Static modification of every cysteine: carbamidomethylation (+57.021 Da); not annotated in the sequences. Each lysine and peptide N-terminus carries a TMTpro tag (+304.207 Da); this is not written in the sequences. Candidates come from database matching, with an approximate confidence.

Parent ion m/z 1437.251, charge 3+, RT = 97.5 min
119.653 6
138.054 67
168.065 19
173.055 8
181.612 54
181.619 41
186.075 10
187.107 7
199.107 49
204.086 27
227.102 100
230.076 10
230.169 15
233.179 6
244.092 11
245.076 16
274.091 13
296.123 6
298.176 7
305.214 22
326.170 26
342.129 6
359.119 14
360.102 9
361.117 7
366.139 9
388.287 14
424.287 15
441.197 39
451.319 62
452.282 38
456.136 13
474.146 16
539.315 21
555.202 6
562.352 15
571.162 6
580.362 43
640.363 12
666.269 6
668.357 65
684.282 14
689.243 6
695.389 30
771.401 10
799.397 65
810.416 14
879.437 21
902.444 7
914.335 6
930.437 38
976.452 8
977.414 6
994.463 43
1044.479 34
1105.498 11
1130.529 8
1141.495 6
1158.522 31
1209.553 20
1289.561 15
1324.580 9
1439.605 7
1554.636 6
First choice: FSEMMNNMGGDEDVDLPEVDGADDDSQDS(ph)DDEK
Match probability: 99%
PTMs: phosphorylation on S29
Chemical formula: C158[13C]14H264N39[15N]4O77PS3
Monoisotopic mass: 4308.7315 Da
Intensity explained: 70%
Backbone bonds with an ion: 13 of 32
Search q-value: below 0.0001
Order not fixed by the main ion series: G9-D28
Fragment annotation:
119.653 6 ?
138.054 67 ?
168.065 19 ?
173.055 8 GD internal
181.612 54 ?
181.619 41 ?
186.075 10 ?
187.107 7 ?
199.107 49 PE-CO internal
204.086 27 ?
227.102 100 PE internal
230.076 10 GGD internal
230.169 15 ?
233.179 6 ?
244.092 11 QD internal
245.076 16 DE internal
274.091 13 ?
296.123 6 ?
298.176 7 ?
305.214 22 cleaved tag
326.170 26 DLP internal
342.129 6 ?
359.119 14 GGDE internal
360.102 9 DED internal
361.117 7 MGGD internal
366.139 9 ?
388.287 14 ?
424.287 15 a_1+
441.197 39 PEVD internal
451.319 62 y_1+
452.282 38 b_1+
456.136 13 ?
474.146 16 ?
539.315 21 b_2+
555.202 6 ?
562.352 15 y_2-H2O+
571.162 6 ?
580.362 43 y_2+
640.363 12 a_3+
666.269 6 ?
668.357 65 b_3+
684.282 14 ?
689.243 6 ?
695.389 30 y_3+
771.401 10 a_4+
799.397 65 b_4+
810.416 14 y_4+
879.437 21 y_5-H3PO4+
902.444 7 a_5+
914.335 6 ?
930.437 38 b_5+
976.452 8 ?
977.414 6 y_5+
994.463 43 y_6-H3PO4+
1044.479 34 b_6+
1105.498 11 ?
1130.529 8 a_7+
1141.495 6 b_7-NH3+
1158.522 31 b_7+
1209.553 20 y_8-H3PO4+
1289.561 15 b_8+
1324.580 9 y_9-H3PO4+
1439.605 7 y_10-H3PO4+
1554.636 6 y_11-H3PO4+

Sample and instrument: The sample was sourced from Homo sapiens. Protease: trypsin. Peptides were fragmented with HCD and the spectra were recorded on Orbitrap Eclipse.